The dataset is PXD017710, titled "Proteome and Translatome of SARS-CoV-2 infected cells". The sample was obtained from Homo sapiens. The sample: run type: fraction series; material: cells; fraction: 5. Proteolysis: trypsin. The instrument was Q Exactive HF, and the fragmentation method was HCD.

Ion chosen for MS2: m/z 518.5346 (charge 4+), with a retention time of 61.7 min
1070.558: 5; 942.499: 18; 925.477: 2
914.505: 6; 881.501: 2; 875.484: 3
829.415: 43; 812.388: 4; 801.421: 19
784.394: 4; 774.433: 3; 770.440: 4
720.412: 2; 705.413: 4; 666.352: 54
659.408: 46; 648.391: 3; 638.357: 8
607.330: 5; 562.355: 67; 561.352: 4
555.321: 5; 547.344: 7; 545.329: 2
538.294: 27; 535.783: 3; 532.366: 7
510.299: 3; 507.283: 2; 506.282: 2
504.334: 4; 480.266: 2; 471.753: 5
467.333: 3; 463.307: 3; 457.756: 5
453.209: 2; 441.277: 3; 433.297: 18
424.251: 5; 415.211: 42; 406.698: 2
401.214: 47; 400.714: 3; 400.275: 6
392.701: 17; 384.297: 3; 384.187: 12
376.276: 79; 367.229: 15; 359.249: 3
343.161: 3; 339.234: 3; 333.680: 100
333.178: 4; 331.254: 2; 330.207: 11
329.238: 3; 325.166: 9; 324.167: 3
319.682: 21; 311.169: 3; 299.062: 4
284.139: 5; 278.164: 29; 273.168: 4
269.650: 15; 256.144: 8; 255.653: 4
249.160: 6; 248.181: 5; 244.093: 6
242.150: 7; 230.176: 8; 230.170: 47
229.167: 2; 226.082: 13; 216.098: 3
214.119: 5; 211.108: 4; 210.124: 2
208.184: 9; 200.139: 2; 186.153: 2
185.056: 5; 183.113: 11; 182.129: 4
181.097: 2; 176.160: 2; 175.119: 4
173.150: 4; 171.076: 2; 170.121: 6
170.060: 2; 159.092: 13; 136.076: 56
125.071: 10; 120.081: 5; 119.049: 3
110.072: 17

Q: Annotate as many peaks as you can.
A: 376.276 y1+ +K[TMT6plex], 562.355 y2+ +W, 659.408 y3+ +P, 330.207 y3++, 367.229 b1+ +[TMT6plex]-H, 424.251 b2+ +G, 538.294 b3+ +N, 269.650 b3++, 666.352 b4+ +Q, 333.680 b4++, 829.415 b5+ +Y, 415.211 b5++, 942.499 b6+ +I, 471.753 b6++, 1070.558 b7+ +Q, 535.783 b7++, 359.249 y1-NH3+, 545.329 y2-NH3+, 273.168 y2-NH3++, 770.440 y4-H2O+, 325.166 b4-NH3++, 812.388 b5-NH3+, 406.698 b5-NH3++, 925.477 b6-NH3+, 339.234 a1+, 510.299 a3+, 638.357 a4+, 801.421 a5+, 914.505 a6+, 214.119 internal VN, 216.098 internal NE-CO, 226.082 internal NE-H2O, 242.150 internal IQ, 244.093 internal NE, 256.144 internal PW-CO, 284.139 internal PW, 343.161 internal VNE, 110.072 imm H, 136.076 imm Y, 159.092 imm W, 230.170 whole tag

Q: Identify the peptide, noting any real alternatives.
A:
  [TMT6plex]-HGNQYIQVNEPWK[TMT6plex]: very high

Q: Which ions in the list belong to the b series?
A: b1, b2, b3, b4, b5, b6 and b7.

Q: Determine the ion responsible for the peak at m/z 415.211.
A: Peak m/z 415.211 -> b5++: the first 5 residues (HGNQY), charge 2+.